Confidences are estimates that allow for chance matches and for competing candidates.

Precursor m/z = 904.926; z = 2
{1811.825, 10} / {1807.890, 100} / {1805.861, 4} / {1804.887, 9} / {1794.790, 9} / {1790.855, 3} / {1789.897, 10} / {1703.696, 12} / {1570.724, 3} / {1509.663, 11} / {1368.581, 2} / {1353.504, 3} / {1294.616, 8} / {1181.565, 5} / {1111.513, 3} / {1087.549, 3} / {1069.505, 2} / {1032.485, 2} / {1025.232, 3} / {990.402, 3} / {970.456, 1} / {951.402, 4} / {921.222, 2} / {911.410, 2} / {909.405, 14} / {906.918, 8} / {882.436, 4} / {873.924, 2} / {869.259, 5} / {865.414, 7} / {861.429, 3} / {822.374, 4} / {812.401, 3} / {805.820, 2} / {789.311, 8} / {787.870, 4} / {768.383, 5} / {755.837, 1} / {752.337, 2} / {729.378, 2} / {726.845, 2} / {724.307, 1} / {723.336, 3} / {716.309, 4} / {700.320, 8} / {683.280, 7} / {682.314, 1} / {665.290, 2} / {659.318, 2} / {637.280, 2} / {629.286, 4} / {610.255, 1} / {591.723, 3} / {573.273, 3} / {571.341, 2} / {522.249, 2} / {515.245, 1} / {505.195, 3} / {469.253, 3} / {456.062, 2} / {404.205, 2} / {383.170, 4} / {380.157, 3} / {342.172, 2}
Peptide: ADIGSANASISVSDAQM(ox)R
How sure: 90%
Alternatives: none
Mods: oxidation on M17; Formula: C71H121N23O30S; Calculated monoisotopic mass: 1807.8370 Da; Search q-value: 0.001; Protein match: Membrane fusion protein, multidrug efflux system (SAMN05444388_102477, A0A1M5JDU9); Residues: 106-123
Peak identities: 515.245 is b(6); 629.286 is b(7); 682.314 is b(8)-H2O; 700.320 is b(8); 726.845 is y(14)^2; 822.374 is y(7); 882.436 is b(10)-H2O; 909.405 is y(8); 970.456 is b(11)-NH3; 1069.505 is b(12)-NH3; 1294.616 is y(12); 1570.724 is b(17)-CH4SO

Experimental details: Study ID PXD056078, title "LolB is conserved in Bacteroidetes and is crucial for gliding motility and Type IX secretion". The analysed material came from Flavobacterium johnsoniae. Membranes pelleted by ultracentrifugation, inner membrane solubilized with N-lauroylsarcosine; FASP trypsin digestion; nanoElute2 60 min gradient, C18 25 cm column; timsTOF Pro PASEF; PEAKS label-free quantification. Enzyme used for proteolysis: trypsin. The mass spectrometer was timsTOF Pro.